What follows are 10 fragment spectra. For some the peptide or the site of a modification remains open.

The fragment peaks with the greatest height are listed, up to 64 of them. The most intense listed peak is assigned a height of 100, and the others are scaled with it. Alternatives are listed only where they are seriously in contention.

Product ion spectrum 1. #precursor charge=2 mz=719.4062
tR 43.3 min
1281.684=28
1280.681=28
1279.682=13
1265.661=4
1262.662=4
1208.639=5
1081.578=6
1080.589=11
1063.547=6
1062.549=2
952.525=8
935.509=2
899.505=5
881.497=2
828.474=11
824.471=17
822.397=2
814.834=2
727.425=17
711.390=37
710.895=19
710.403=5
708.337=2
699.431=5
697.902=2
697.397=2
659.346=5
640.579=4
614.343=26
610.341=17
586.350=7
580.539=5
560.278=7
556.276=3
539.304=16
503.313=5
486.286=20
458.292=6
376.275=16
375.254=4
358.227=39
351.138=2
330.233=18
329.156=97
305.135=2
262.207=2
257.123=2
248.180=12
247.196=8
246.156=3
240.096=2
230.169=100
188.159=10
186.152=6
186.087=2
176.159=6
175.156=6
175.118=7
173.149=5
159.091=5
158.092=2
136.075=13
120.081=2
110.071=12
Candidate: (+229.16)-QQQLTAM(+31.99)K(+229.16)
Reliability: 90%
Ions assigned: intact tag (230.169) | int(QQ) (257.123) | a1 (330.233) | b1 (358.227) | y1 (376.275) | a2 (458.292) | b2 (486.286) | y2 (539.304) | a3 (586.350) | y3 (610.341) | b3 (614.343) | a4 (699.431) | precursor-H2O++ (710.403) | precursor-NH3++ (710.895) | y4 (711.390) | b4 (727.425) | y5 (824.471) | b5 (828.474) | b6-H2O (881.497) | b6 (899.505) | y6-NH3 (935.509) | y6 (952.525) | b7 (1062.549) | y7 (1080.589)

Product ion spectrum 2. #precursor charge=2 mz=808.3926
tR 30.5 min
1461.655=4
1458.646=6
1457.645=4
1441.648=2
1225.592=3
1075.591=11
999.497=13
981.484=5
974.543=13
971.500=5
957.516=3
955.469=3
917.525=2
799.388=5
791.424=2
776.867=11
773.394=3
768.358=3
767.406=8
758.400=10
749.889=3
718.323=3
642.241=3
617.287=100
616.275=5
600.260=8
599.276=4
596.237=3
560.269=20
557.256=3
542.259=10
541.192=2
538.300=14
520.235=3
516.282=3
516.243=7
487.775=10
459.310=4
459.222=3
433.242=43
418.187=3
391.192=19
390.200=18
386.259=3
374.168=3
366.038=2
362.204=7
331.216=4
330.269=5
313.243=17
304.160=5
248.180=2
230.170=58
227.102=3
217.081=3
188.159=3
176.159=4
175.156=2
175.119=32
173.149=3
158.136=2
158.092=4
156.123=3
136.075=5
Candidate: (+229.16)-C(+57.02)C(+47.98)TK(+229.16)PESER
Reliability: 90%
Ions assigned: y1-NH3 (158.092) | y1 (175.119) | int(ES) (217.081) | int(PE) (227.102) | intact tag (230.170) | y2 (304.160) | a1 (362.204) | y3-NH3 (374.168) | b1 (390.200) | y3 (391.192) | int(TK(+229.16)) (459.310) | y6++ (487.775) | y4 (520.235) | y7++ (538.300) | b2 (541.192) | y5-H2O (599.276) | y5-NH3 (600.260) | y5 (617.287) | b3 (642.241) | precursor-H2O++ (799.388) | y6-NH3 (957.516) | a4 (971.500) | y6 (974.543) | b4-H2O (981.484) | b4 (999.497) | y7 (1075.591) | b6 (1225.592)

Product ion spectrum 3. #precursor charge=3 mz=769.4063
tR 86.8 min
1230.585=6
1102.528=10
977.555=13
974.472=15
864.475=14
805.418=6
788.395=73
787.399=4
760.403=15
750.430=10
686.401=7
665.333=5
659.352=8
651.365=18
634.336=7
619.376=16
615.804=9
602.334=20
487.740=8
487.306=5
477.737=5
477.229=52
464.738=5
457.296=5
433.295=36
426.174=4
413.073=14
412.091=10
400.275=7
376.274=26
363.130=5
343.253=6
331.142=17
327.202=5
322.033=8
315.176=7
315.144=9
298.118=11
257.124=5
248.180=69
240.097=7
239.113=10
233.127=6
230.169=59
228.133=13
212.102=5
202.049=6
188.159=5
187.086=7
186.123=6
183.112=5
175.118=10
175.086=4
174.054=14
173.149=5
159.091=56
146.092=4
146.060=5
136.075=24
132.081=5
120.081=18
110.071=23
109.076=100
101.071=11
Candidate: (+229.16)-GLSDGEWQQVLNVW(+31.99)GK(+229.16)
Reliability: 90%
Ions assigned: Imm-Q (101.071) | Imm-W (159.091) | intact tag (230.169) | int(VLN) (327.202) | y1 (376.274) | b2 (400.275) | y2 (433.295) | b3 (487.306) | b4 (602.334) | y3-NH3 (634.336) | y3 (651.365) | b5 (659.352) | y4 (750.430) | a6 (760.403) | b6 (788.395) | y5 (864.475) | b7 (974.472) | y6 (977.555) | b8 (1102.528) | b9 (1230.585)

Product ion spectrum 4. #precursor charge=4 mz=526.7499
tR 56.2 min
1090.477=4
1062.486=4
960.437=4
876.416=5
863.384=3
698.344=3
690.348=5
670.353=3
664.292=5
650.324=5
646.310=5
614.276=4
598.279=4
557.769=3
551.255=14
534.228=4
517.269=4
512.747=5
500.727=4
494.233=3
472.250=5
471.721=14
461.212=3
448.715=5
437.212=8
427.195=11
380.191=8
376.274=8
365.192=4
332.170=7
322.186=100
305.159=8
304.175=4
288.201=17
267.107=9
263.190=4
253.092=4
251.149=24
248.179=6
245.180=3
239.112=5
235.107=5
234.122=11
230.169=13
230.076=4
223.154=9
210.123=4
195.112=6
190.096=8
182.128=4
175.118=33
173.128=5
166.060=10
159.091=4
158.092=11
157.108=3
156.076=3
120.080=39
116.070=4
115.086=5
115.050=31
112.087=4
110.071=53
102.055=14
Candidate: (+229.16)-HGEHHDWESLENDLR via the M+1 peak
Reliability: 90%
Ions assigned: Imm-E (102.055) | Imm-H (110.071) | Imm-R-NH3 (112.087) | y1-H2O (157.108) | y1-NH3 (158.092) | Imm-W (159.091) | y1 (175.118) | intact tag (230.169) | y2 (288.201) | b6++ (471.721) | y4 (517.269) | y5 (646.310) | b4 (690.348)

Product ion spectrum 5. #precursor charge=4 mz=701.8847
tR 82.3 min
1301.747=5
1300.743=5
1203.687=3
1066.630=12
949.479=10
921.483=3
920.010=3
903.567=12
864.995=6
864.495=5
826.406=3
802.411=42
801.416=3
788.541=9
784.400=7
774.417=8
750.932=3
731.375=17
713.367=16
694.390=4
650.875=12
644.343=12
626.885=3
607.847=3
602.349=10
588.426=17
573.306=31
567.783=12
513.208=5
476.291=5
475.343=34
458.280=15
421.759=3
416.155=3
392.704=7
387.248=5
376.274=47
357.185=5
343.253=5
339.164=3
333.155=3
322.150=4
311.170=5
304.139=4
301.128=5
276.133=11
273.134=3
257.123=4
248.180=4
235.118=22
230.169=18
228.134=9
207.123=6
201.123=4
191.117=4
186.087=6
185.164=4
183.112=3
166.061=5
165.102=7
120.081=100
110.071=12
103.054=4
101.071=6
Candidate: (+229.16)-LDN(+0.98)ASAFQGAVISPHYDSLLVK(+229.16)
Reliability: 99%
Ions assigned: Imm-Q (101.071) | Imm-H (110.071) | Imm-F (120.081) | int(IS-H2O) (183.112) | int(QG) (186.087) | int(IS) (201.123) | int(PH-CO) (207.123) | int(GAV) (228.134) | intact tag (230.169) | int(PH) (235.118) | int(QGA) (257.123) | int(HY-CO) (273.134) | int(FQ) (276.133) | int(HY) (301.128) | int(SPH-H2O) (304.139) | int(SPH) (322.150) | int(FQG) (333.155) | b1 (343.253) | y1 (376.274) | int(HYD) (416.155) | b2 (458.280) | y2 (475.343) | int(PHYD) (513.208) | b3 (573.306) | y3 (588.426) | y8++ (602.349) | b4 (644.343) | y9++ (650.875) | y10++ (694.390) | b5-H2O (713.367) | b5 (731.375) | y11++ (750.932) | a6 (774.417) | b6-H2O (784.400) | y5 (788.541) | b6 (802.411) | y14++ (864.495) | y14++ M+1 (864.995) | y6 (903.567) | y15-NH3++ (920.010) | a7 (921.483) | b7 (949.479) | y7 (1066.630) | y8 (1203.687) | y9 (1300.743) | y9 M+1 (1301.747)

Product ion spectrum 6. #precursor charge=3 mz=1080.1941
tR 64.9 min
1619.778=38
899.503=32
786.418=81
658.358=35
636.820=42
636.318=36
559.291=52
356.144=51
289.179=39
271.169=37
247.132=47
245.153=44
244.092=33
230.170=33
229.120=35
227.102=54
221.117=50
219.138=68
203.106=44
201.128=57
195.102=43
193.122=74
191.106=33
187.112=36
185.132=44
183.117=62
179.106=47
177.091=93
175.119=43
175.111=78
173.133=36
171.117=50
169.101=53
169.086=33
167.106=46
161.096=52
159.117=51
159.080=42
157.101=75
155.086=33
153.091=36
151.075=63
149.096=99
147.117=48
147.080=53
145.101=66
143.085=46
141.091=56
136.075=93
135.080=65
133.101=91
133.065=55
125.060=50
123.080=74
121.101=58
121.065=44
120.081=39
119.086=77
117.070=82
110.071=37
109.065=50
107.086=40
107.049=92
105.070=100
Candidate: (+229.16)-DVDVQIDQEAYLPEEIAGGVEIYN(+0.98)GDR via the M+1 peak
Reliability: 35%
Other contenders: (+229.16)-DVDVQIDQEAYLPEEIAGGVEIYNGDR via the M+2 peak, 25%
Ions assigned (best match): Imm-Y (136.075) | y1 (175.119) | intact tag (230.170) | b3 (559.291) | b4 (658.358) | b5 (786.418) | b6 (899.503)

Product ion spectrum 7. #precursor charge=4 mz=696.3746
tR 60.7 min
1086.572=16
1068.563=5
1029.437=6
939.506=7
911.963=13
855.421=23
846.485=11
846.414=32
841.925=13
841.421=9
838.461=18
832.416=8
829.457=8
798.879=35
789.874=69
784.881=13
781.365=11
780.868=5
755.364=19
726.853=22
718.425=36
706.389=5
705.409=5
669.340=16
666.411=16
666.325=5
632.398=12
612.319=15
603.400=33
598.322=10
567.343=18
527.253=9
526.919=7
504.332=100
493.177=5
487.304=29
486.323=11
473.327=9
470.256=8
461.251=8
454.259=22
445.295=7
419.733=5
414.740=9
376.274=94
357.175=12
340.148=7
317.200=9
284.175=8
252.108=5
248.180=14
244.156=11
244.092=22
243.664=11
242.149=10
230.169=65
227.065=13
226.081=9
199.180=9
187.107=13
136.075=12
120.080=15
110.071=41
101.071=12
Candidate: (+229.16)-SHLVGDTFHNDGSLLLQDVQK(+229.16) via the M+1 peak
Reliability: 99%
Ions assigned: Imm-Q (101.071) | Imm-H (110.071) | Imm-F (120.080) | intact tag (230.169) | int(LQ) (242.149) | int(QD) (244.092) | y2-NH3++ (244.156) | int(HN) (252.108) | b3++ (284.175) | b1 (317.200) | int(LQD) (357.175) | y1 (376.274) | y5-H2O++ (414.740) | b6++ (419.733) | b2 (454.259) | b7-H2O++ (461.251) | b7++ (470.256) | y2-H2O (486.323) | y2-NH3 (487.304) | y2 (504.332) | b3 (567.343) | y3 (603.400) | b9++ (612.319) | b4 (666.411) | b10++ (669.340) | y4 (718.425) | b11++ (726.853) | b12++ (755.364) | b13-H2O++ (789.874) | b13++ (798.879) | y5-NH3 (829.457) | b6 (838.461) | b14-H2O++ (846.414) | y5 (846.485) | b14++ (855.421) | b15++ (911.963) | b7 (939.506) | b8-H2O (1068.563) | b8 (1086.572)

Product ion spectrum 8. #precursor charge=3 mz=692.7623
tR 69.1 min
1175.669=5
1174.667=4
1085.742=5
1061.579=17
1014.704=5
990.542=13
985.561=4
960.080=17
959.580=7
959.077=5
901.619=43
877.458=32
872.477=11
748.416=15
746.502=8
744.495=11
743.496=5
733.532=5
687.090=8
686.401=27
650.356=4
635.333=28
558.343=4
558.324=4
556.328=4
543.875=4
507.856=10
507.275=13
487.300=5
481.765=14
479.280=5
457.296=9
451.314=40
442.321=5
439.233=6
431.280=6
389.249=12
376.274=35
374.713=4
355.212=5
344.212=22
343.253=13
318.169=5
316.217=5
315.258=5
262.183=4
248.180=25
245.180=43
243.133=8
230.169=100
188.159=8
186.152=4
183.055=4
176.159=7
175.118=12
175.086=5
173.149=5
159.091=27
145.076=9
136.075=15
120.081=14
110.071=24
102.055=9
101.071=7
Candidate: (+229.16)-NYQLELALPAK(+229.16)K(+229.16) via the M+1 peak
Reliability: 99%
Ions assigned: Imm-Q (101.071) | Imm-E (102.055) | Imm-Y (136.075) | intact tag (230.169) | a1 (316.217) | b1 (344.212) | y1 (376.274) | y4++ (451.314) | a2 (479.280) | b2 (507.275) | y5++ (507.856) | b3 (635.333) | y2 (733.532) | b4 (748.416) | b5 (877.458) | y4 (901.619) | b6 (990.542) | y5 (1014.704) | b7 (1061.579) | y6 (1085.742) | b8 (1174.667) | b8 M+1 (1175.669)

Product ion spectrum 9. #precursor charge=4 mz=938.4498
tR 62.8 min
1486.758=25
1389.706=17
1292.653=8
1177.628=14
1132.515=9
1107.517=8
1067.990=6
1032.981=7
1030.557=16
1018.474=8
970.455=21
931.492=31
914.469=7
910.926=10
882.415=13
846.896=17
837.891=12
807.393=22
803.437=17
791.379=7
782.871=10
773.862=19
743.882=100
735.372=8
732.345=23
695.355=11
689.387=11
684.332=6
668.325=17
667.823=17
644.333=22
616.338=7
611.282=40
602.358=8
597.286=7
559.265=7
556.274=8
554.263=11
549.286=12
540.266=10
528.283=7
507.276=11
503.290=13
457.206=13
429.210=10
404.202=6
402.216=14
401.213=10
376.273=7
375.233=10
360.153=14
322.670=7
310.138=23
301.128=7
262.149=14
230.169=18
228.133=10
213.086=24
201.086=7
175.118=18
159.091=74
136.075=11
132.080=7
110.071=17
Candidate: (+229.16)-GGYHYYHNLETQAGGWAEPPDFVQNSVQLSR via the M+1 peak
Reliability: 99%
Ions assigned: Imm-H (110.071) | Imm-Y (136.075) | Imm-W (159.091) | y1 (175.118) | int(AE) (201.086) | int(PD) (213.086) | int(NL) (228.133) | intact tag (230.169) | y2 (262.149) | int(YH) (301.128) | int(PPD) (310.138) | b4++ (322.670) | int(PDF) (360.153) | y3 (375.233) | y7++ (402.216) | b5++ (404.202) | int(VQNS) (429.210) | int(PPDF) (457.206) | y4 (503.290) | b3 (507.276) | b7++ (554.263) | int(PPDFV) (556.274) | y5 (602.358) | b8++ (611.282) | a4 (616.338) | b4 (644.333) | b9++ (667.823) | b9++ M+1 (668.325) | int(PPDFVQ) (684.332) | y6 (689.387) | y12++ (695.355) | b10++ (732.345) | y13-NH3++ (735.372) | y13++ (743.882) | b11-H2O++ (773.862) | b11++ (782.871) | y7 (803.437) | b5 (807.393) | b12-H2O++ (837.891) | b12++ (846.896) | b13++ (882.415) | b14++ (910.926) | y8-NH3 (914.469) | y8 (931.492) | b6 (970.455) | y9 (1030.557) | b17++ (1067.990) | b7 (1107.517) | b18++ (1132.515) | y10 (1177.628) | y11 (1292.653) | y12 (1389.706) | y13 (1486.758)

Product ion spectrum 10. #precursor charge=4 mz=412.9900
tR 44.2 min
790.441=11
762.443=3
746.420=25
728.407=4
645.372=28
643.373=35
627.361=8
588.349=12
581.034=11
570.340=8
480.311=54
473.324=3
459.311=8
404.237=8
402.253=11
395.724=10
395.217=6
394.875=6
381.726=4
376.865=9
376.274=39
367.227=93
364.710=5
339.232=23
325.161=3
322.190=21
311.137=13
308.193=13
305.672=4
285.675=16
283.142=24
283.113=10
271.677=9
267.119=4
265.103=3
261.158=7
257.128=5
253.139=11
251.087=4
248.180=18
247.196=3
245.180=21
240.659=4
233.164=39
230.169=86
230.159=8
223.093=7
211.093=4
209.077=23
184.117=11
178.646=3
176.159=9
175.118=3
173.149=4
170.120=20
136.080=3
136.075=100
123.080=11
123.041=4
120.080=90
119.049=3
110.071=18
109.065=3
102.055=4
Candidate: (+229.16)-HIYFITGET(-18.01)K(+229.16)
Reliability: 90%
Ions assigned: Imm-E (102.055) | Imm-H (110.071) | Imm-F (120.080) | Imm-Y (136.075) | b1++ (184.117) | y2++ (230.159) | intact tag (230.169) | int(FI-CO) (233.164) | b2++ (240.659) | int(FI) (261.158) | int(YF-CO) (283.142) | y3-H2O++ (285.675) | int(YF) (311.137) | b3++ (322.190) | a1 (339.232) | y5-H2O++ (364.710) | b1 (367.227) | y1 (376.274) | b4++ (395.724) | y2 (459.311) | b2 (480.311) | y3-H2O (570.340) | y3 (588.349) | y4-H2O (627.361) | b3 (643.373) | y4 (645.372) | y5-H2O (728.407) | y5 (746.420) | a4 (762.443) | b4 (790.441)

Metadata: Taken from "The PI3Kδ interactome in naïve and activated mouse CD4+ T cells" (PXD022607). The analysed material came from Mus musculus. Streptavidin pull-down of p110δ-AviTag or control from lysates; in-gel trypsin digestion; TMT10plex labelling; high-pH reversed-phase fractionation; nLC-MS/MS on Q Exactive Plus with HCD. Protease used: trypsin. Precursors were fragmented using HCD; instrument: Q Exactive Plus.